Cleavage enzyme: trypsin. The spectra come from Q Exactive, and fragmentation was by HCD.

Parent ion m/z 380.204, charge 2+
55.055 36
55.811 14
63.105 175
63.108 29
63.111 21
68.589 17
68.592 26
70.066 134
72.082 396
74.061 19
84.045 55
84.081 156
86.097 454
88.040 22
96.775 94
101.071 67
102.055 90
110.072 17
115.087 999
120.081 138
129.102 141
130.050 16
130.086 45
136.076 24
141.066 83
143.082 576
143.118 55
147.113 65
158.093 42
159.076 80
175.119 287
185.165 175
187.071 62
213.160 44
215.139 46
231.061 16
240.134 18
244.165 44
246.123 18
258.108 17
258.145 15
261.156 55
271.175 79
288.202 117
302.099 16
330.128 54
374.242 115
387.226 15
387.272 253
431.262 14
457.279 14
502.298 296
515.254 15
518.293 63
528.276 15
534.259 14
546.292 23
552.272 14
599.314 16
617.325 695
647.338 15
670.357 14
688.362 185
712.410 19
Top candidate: AADDVLR [0.95] / AADDVIR [0.05]
Mass alone cannot separate the I and L versions.
Modified residues: none; Molecular formula: C31H54N10O12; Explained intensity: 71%; Backbone bonds with an ion: 6 of 6; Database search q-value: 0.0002; Precursor neutral mass: 758.393 Da; Stretches of unproven order: none
Assigned peaks, taking the likeliest candidate:
m/z 175.119: y1+
m/z 288.202: y2+
m/z 387.272: y3+
m/z 502.298: y4+
m/z 617.325: y5+
m/z 688.362: y6+
m/z 143.082: b2+
m/z 258.108: b3+
m/z 158.093: y1-NH3+
m/z 271.175: y2-NH3+
m/z 599.314: y5-H2O+
m/z 670.357: y6-H2O+
m/z 115.087: a2+
m/z 159.076: internal-AD-CO
m/z 185.165: internal-VL-CO
m/z 187.071: internal-AD
m/z 213.160: internal-VL
m/z 231.061: internal-DD
m/z 302.099: internal-ADD
m/z 330.128: internal-DDV
m/z 72.082: imm V
m/z 86.097: imm L/I
m/z 88.040: imm D